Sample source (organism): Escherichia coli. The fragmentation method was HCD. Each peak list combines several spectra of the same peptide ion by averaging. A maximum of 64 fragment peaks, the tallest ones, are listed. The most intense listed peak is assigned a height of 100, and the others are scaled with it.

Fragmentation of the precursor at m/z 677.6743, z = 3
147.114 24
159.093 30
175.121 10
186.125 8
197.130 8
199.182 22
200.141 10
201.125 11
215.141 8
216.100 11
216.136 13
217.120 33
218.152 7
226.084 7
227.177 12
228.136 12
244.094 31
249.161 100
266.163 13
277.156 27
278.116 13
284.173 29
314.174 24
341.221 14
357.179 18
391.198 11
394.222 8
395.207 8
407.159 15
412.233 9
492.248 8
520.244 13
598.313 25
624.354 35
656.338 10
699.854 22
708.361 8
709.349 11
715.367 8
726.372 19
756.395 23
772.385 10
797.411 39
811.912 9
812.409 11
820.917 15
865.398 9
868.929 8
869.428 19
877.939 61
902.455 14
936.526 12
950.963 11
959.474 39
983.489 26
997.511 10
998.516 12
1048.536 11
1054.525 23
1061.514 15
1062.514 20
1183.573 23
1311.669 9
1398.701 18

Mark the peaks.
147.114 is y1 +K, 284.173 is y2 +H, 412.233 is y3 +Q, 598.313 is y4 +W, 726.372 is y5 +Q, 797.411 is y6 +A, 983.489 is y7 +W, 492.248 is y7++, 1054.525 is y8 +A, 1183.573 is y9 +E, 1311.669 is y10 +K, 656.338 is y10++, 1398.701 is y11 +S, 699.854 is y11++, 756.395 is y12++ +I, 820.917 is y13++ +E, 877.939 is y14++ +N, 959.474 is y15++ +Y, 277.156 is b2 +IY, 391.198 is b3 +N, 520.244 is b4 +E, 1048.536 is b9, 266.163 is y2-H2O, 394.222 is y3-H2O, 395.207 is y3-NH3, 709.349 is y5-NH3, 811.912 is y13-H2O++, 812.409 is y13-NH3++, 868.929 is y14-H2O++, 869.428 is y14-NH3++, 950.963 is y15-NH3++, 708.361 is b12-H2O++, 249.161 is a2, 201.125 is int(IS), 216.100 is int(NE-CO), 216.136 is int(SK), 226.084 is int(NE-H2O), 244.094 is int(NE), 278.116 is int(YN), 357.179 is int(NEI), 407.159 is int(YNE), 159.093 is Imm-W

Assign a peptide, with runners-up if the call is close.
IYNEISKEAWAQWQHK
Confidence: high
Alternatives: none

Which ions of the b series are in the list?
b2, b3, b4 and b9.